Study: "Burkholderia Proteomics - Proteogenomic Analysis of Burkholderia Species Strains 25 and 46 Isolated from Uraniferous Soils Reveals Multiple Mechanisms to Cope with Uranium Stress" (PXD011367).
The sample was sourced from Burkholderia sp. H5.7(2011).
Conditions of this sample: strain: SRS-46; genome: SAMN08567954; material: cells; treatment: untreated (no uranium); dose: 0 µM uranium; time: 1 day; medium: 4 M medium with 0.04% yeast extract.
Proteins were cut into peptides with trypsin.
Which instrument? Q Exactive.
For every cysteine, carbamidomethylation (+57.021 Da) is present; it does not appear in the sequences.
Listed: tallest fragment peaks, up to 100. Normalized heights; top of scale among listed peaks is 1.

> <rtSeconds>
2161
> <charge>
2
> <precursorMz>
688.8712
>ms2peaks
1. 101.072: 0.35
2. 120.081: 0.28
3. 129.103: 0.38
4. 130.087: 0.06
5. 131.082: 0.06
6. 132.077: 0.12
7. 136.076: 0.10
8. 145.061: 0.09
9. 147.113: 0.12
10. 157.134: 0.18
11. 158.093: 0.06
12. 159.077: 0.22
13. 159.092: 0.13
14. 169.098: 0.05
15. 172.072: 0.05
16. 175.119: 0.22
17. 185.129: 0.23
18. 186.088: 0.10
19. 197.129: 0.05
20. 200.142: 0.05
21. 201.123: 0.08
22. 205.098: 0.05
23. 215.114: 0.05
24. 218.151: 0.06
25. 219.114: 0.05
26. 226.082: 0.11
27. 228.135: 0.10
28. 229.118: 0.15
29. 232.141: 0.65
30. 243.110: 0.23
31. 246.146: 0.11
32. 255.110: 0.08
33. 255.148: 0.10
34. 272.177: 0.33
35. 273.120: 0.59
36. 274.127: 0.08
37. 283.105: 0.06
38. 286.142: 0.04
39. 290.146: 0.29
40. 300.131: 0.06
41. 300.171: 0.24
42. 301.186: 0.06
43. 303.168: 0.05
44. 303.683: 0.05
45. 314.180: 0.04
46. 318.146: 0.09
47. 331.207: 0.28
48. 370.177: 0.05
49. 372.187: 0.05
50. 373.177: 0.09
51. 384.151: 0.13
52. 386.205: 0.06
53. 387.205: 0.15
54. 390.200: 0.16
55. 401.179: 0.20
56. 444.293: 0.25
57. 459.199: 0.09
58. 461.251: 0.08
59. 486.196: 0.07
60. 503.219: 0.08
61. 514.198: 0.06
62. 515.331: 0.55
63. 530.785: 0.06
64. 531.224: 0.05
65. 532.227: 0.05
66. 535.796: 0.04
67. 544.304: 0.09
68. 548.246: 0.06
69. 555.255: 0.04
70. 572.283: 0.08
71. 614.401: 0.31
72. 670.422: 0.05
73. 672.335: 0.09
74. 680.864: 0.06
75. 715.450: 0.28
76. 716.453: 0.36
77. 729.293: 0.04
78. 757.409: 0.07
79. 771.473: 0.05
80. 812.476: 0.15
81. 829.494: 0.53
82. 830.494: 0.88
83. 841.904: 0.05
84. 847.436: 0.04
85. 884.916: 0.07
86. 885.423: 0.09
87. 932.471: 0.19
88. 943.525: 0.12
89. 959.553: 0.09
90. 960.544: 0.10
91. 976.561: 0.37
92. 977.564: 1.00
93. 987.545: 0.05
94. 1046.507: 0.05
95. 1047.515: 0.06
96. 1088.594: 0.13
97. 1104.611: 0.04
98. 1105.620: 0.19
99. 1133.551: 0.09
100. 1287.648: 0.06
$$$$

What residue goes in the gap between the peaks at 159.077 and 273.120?
Delta = 114.043; match: asparagine (N) (residue mass 114.043).

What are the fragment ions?
101.07 [imm Q], 120.08 [imm F], 131.08 [a2+], 158.09 [y1-NH3+], 159.08 [b2+], 175.12 [y1+], 215.11 [y2-NH3+], 232.14 [y2+], 255.11 [b3-H2O+], 273.12 [b3+], 300.13 [internal-GNQ], 314.18 [y3-NH3+], 331.21 [y3+], 384.15 [b4-NH3+], 386.21 [internal-NTVA], 401.18 [b4+], 444.29 [y4+], 515.33 [y5+], 531.22 [b5-NH3+], 544.30 [y10-NH3++], 548.25 [b5+], 614.40 [y6+], 715.45 [y7+], 812.48 [y8-NH3+], 829.49 [y8+], 976.56 [y9+], 1104.61 [y10+]

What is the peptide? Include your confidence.
1) TGNQFNTVALVGR, 0.99